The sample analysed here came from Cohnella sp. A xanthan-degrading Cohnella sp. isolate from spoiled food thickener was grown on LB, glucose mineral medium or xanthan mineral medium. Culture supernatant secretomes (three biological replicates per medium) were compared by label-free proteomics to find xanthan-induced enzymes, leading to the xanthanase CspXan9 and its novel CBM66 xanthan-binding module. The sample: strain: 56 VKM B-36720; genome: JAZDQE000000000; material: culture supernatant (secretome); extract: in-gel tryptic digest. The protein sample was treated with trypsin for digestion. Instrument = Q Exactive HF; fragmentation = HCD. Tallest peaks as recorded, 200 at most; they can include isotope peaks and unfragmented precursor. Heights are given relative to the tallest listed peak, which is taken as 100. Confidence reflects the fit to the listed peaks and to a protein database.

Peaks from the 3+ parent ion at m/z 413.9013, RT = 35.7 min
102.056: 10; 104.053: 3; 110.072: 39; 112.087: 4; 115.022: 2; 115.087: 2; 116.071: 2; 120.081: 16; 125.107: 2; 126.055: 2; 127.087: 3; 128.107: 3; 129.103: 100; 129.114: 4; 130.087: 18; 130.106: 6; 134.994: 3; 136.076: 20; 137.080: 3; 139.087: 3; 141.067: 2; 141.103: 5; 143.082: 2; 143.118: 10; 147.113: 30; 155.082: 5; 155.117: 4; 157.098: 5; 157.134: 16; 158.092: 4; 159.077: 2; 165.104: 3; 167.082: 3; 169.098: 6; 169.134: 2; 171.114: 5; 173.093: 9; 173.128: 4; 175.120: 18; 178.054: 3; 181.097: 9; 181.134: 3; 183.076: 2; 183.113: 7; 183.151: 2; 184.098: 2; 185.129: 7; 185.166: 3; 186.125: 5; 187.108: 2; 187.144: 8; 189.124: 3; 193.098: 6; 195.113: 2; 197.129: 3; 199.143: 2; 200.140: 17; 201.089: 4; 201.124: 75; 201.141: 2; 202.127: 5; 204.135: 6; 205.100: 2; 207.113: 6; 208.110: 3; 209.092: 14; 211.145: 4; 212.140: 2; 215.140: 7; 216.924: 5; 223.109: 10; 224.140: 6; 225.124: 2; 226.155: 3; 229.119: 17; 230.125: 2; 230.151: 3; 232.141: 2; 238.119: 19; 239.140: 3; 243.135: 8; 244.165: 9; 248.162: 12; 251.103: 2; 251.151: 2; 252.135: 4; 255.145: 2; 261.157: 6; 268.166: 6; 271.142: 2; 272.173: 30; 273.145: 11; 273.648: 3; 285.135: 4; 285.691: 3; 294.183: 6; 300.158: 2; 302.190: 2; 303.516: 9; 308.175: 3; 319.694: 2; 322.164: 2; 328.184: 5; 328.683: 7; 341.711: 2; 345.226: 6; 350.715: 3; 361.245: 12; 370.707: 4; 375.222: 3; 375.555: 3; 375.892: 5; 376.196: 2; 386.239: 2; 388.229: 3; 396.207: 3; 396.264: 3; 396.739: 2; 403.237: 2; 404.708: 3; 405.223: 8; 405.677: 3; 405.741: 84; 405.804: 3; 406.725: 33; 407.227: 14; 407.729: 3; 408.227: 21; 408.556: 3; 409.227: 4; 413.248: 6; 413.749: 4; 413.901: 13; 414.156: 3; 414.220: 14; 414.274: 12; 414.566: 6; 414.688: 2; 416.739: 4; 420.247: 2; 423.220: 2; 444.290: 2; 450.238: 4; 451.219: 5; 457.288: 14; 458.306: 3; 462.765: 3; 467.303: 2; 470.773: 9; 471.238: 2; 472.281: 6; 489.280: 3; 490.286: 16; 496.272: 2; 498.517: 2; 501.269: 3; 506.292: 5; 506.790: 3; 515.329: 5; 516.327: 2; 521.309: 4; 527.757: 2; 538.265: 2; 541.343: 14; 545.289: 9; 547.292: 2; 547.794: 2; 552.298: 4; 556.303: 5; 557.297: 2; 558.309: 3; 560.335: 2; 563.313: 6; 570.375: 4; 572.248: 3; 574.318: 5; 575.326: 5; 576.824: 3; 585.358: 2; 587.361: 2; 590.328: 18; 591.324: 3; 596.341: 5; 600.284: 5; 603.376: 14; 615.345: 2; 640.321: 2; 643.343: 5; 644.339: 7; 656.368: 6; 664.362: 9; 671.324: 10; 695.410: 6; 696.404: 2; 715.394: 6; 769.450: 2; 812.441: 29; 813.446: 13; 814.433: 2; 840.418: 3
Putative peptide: DLAKPAVHFGGK (very strong)
Modifications: none
Error: +4.0 ppm
Cleavages seen: 11 of 11
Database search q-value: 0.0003
Protein match: Glucose-1-phosphate adenylyltransferase (glgC, A0ABT6TEQ3)
Location: 25-36
Order not fixed by the main ion series: none
Fragment annotation: 110.072 immonium H | 120.081 immonium F | 129.103 y1-18 | 130.087 y1-17 | 130.106 y1-18 13C | 147.113 y1 | 186.125 y2-18 | 187.108 y2-17 | 201.124 a2 | 202.127 a2 13C | 204.135 y2 | 229.119 b2 | 230.125 b2 13C | 261.157 y3 | 268.166 internal PAV | 273.145 y5(2+) | 273.648 y5(2+) 13C | 300.158 b3 | 308.175 internal AVH | 375.555 y11(3+) | 396.264 internal KPAV | 405.223 internal PAVH | 406.725 y8(2+) | 407.227 y8(2+) 13C | 407.729 y8(2+) 13C2 | 408.227 y4 | 409.227 y4 13C | 413.901 p(3+) | 416.739 b8(2+) | 470.773 y9(2+) | 506.292 y10(2+) | 506.790 y10(2+) 13C | 545.289 y5 | 547.292 b11(2+) | 547.794 b11(2+) 13C | 552.298 internal PAVHF | 596.341 b6 | 695.410 b7 | 715.394 y7 | 812.441 y8 | 813.446 y8 13C